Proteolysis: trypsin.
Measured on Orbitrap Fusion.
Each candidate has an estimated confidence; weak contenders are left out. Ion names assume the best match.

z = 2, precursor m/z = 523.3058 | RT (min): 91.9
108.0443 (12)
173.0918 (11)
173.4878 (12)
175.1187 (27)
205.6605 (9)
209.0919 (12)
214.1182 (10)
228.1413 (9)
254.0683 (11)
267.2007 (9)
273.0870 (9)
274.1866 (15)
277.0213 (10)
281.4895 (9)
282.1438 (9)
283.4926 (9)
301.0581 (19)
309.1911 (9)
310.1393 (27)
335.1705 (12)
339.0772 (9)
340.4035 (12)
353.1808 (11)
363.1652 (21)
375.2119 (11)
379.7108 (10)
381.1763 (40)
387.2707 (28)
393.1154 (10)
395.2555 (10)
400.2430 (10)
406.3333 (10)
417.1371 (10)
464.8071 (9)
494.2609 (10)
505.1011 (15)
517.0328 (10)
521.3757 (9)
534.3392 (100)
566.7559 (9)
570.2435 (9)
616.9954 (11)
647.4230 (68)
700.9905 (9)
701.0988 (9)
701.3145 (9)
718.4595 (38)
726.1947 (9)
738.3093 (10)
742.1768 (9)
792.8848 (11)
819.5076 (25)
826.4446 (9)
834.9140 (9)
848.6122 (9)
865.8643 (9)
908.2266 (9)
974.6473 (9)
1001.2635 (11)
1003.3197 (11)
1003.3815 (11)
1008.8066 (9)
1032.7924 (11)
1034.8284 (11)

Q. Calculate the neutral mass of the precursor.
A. Neutral mass: 1044.597 Da; formula: (m/z − 1.00728) × 2.

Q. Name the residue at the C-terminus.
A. R, arginine.

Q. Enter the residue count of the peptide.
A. Residue count: 9.

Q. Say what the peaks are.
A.
175.1187: y1 +R
274.1866: y2 +V
387.2707: y3 +L
534.3392: y4 +F
647.4230: y5 +L
718.4595: y6 +A
819.5076: y7 +T
209.0919: b2-H2O
310.1393: b3-H2O
381.1763: b4-H2O
494.2609: b5-H2O
173.0918: TA internal

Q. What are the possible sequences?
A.
1) EPTALFLVR [0.99]

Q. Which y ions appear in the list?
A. y1, y2, y3, y4, y5, y6 and y7.

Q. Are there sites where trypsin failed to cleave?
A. The peptide contains none.

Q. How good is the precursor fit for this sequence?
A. Expected m/z 523.3057; deviation +0.3 ppm.

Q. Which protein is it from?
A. 26S proteasome non-ATPase regulatory subunit 2 homolog (CHLRE_16g676197v5, A0A2K3CVU3), residues 742 to 750.